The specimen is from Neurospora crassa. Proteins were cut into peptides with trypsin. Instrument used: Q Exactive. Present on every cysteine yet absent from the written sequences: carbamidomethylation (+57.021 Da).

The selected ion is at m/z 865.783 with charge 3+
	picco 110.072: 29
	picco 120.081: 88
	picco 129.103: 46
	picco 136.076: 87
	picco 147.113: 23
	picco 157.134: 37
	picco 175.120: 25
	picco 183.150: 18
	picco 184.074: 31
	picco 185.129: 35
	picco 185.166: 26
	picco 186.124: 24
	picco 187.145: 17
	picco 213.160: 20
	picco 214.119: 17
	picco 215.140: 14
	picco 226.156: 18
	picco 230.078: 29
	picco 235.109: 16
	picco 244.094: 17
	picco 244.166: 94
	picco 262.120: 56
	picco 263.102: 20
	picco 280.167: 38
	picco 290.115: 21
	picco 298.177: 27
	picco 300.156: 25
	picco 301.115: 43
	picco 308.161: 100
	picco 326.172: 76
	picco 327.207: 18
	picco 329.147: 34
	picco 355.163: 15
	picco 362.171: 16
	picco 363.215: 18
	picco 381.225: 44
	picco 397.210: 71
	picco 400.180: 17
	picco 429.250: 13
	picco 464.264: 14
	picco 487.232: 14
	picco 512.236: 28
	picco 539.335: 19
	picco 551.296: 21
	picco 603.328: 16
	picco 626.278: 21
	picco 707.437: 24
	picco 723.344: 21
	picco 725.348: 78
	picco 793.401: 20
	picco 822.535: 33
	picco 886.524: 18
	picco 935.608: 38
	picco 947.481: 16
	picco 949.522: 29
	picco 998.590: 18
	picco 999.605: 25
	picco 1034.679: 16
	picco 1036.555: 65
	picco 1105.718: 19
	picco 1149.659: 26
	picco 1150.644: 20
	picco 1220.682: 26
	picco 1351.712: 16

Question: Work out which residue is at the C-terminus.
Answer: Lysine, i.e. K.

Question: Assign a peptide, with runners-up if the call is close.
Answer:
1) [Gln->pyro-Glu]-QTIADNVLVGSYMALSNQGGLVHPK (confidence 99%)

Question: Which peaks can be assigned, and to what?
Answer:
  110.072 Imm-H
  129.103 y1-H2O
  136.076 Imm-Y
  147.113 y1
  157.134 internal IA-CO
  185.129 internal IA
  185.166 internal VL-CO
  186.124 internal NV-CO
  187.145 internal TI-CO
  213.160 internal VL
  214.119 internal NV
  215.140 internal TI
  226.156 y2-H2O
  230.078 internal DN
  244.166 y2
  298.177 a3
  300.156 internal IAD
  301.115 internal ADN
  308.161 b3-H2O
  326.172 b3
  329.147 internal DNV
  363.215 y3-H2O
  381.225 y3
  397.210 b4
  400.180 internal ADNV
  512.236 b5
  626.278 b6
  725.348 b7
  949.522 y9
  1036.555 y10
  1220.682 y12
  1351.712 y13

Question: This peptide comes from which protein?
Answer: Eukaryotic translation initiation factor 6 (tif-6, Q7S2W6), residues 140 to 164.

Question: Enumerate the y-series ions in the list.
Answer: y1, y2, y3, y9, y10, y12 and y13.